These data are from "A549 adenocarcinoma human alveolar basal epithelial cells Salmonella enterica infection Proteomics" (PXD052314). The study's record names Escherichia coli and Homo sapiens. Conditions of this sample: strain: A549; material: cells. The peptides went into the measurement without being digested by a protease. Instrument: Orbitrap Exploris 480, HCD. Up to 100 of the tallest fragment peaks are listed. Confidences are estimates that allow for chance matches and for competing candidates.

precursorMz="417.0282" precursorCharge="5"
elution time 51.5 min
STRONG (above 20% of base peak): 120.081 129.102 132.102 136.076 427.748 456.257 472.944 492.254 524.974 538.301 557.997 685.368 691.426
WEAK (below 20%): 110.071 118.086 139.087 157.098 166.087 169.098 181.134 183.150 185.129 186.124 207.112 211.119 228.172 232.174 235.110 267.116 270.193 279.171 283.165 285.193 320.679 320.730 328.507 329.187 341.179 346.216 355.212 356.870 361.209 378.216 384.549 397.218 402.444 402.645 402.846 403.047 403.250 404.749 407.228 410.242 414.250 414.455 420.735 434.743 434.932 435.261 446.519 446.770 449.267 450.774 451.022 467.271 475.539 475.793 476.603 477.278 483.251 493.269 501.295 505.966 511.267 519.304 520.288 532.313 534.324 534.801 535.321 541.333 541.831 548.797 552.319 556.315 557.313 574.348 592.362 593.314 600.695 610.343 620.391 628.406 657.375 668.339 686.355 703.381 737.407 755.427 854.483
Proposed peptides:
1. ARLDHKFDLMYAKRAFV, 99%
Calculated monoisotopic mass: 2080.1040 Da | Error: +0.3 ppm | Matched intensity: 27% | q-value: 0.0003 | Measured neutral mass: 2080.105 Da
Ions assigned: 120.081 immonium F; 427.748 y7^2+; 136.076 immonium Y; 691.426 y6; 456.257 b4; 492.254 b8^2+; 493.269 y8^2+; 548.797 b9^2+; 361.209 b6^2+; 620.391 y5; 110.071 immonium H; 593.314 b5; 434.743 b7^2+; 854.483 y7; 483.251 b8-H2O^2+; 328.507 b8^3+; 346.216 y6^2+; 118.086 y1; 211.119 b2-NH3; 519.304 int(YAKR)